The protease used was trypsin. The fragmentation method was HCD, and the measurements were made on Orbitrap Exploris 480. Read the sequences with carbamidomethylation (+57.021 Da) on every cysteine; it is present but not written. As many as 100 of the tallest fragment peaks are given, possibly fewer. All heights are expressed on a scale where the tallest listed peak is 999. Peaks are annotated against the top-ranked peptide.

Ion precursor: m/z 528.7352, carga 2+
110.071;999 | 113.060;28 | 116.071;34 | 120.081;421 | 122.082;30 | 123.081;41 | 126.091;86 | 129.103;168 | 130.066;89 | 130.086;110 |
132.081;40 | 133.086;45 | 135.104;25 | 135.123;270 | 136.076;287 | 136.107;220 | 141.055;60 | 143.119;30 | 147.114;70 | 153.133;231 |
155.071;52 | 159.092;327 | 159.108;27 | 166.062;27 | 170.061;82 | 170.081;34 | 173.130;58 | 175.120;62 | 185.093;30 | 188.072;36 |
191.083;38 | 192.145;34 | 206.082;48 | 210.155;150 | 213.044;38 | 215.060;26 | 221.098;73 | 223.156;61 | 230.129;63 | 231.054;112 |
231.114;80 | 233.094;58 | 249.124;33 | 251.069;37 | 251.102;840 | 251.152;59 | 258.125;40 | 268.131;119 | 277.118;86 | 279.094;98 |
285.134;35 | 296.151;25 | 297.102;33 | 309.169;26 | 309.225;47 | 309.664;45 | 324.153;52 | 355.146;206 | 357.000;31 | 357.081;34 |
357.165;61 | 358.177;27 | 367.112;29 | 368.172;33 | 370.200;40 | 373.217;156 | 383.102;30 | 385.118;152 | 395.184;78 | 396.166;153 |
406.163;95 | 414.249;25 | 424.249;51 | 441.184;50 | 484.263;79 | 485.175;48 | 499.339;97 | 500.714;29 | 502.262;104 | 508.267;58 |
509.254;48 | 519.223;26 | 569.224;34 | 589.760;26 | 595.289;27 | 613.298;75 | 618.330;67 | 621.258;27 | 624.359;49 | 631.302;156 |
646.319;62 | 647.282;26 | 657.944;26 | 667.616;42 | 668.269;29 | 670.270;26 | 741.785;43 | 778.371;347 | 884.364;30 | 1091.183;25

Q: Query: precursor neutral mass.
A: Take the m/z, subtract 1.00728, multiply what remains by 2, and you get 1055.456 Da.

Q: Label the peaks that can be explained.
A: 153.133 -> y1, 210.155 -> y2, 373.217 -> y3, 502.262 -> y4, 631.302 -> y5, 778.371 -> y6, 279.094 -> b2, 135.123 -> y1-18, 136.107 -> y1-17, 192.145 -> y2-18, 613.298 -> y5-18, 251.102 -> a2, 406.163 -> int FEE, 569.224 -> int YFEE, 120.081 -> F immonium, 136.076 -> Y immonium

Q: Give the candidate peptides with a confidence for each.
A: {"DYFEEYGK[Label:13C(6)]": "very strong"}

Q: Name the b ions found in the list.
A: b2.

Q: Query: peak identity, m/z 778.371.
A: Assignment for m/z 778.371: y6, i.e. the last 6 residues (FEEYGK), charge 1+.